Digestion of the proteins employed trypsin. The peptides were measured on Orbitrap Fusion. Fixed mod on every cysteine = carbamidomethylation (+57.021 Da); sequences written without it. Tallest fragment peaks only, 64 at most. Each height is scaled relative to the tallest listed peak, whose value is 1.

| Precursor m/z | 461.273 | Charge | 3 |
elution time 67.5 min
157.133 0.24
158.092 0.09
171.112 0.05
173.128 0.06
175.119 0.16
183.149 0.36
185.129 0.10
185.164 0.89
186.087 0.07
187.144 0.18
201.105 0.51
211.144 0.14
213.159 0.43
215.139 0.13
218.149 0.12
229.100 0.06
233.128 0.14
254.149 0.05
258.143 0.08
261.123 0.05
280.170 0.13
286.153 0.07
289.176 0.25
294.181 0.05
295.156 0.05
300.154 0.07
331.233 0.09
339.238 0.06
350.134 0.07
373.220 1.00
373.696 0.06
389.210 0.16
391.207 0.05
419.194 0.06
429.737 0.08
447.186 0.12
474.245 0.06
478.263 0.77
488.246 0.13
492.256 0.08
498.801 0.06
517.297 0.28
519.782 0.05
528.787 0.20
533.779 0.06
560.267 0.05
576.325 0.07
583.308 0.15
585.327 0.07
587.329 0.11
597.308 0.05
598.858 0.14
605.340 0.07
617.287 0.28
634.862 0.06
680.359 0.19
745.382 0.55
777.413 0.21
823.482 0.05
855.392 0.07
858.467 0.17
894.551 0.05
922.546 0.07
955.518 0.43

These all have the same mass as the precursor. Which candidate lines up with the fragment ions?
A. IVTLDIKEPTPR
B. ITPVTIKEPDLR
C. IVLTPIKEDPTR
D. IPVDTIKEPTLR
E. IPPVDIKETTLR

C (IVLTPIKEDPTR).

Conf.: almost certain, 99%
Peak annotations: [(175.119, "y1 +R"), (373.220, "y3 +PT"), (488.246, "y4 +D"), (617.287, "y5 +E"), (745.382, "y6 +K"), (858.467, "y7 +I"), (429.737, "y7^2"), (955.518, "y8 +P"), (478.263, "y8^2"), (528.787, "y9^2 +T"), (585.327, "y10^2 +L"), (634.862, "y11^2 +V"), (213.159, "b2 +IV"), (158.092, "y1-NH3"), (519.782, "y9-H2O^2"), (576.325, "y10-H2O^2"), (185.164, "a2"), (183.149, "internal PI-CO"), (187.144, "internal LT-CO"), (211.144, "internal PI"), (215.139, "internal LT"), (258.143, "internal KE"), (339.238, "internal PIK"), (583.308, "internal PIKED")]
Likely interfering peptide: GPVHTIPYGEIAK [z=3] - y2 218.149, b3 254.149, y3 331.233, b4 391.207, b5 492.256, y5 517.297, b6 605.340, y6 680.359, y7 777.413